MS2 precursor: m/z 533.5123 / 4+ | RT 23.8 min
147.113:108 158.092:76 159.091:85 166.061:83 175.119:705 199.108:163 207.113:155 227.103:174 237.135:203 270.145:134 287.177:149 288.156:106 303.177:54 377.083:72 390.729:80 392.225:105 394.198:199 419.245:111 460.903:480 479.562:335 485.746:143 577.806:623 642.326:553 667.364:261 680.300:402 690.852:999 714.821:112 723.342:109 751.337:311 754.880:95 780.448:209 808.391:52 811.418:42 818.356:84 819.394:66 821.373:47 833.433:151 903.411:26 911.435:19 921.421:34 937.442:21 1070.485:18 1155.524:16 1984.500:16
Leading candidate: VHGEAEGAPEALGREHTSQR, 0.99
Elemental formula: C87H139N31O32
Precursor error: -0.1 ppm
Explained intensity: 65%
Cleavages seen: 10 of 19
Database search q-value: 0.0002
Neutral mass: 2130.020 Da
Stretches of unproven order: V1-H2, G3-A5, A11-L12, G13-S18
Interpreted peaks: 158.092 [y1-NH3], 175.119 [y1], 199.108 [int(PE-CO)], 227.103 [int(PE)], 237.135 [b2], 303.177 [y2], 460.903 [y12+++], 485.746 [y8++], 577.806 [y10++], 642.326 [y11++], 680.300 [b7], 690.852 [y12++], 723.342 [a8], 751.337 [b8], 754.880 [y14++], 819.394 [y15++]

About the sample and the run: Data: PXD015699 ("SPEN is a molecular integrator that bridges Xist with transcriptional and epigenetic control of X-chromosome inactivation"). Organism(s): Mus musculus. Recorded for this sample: material: nuclear extract; extract: GFP-trap immunoprecipitate. The peptides come from proteins digested with trypsin. The instrument was Q Exactive HF-X, and the fragmentation method was HCD.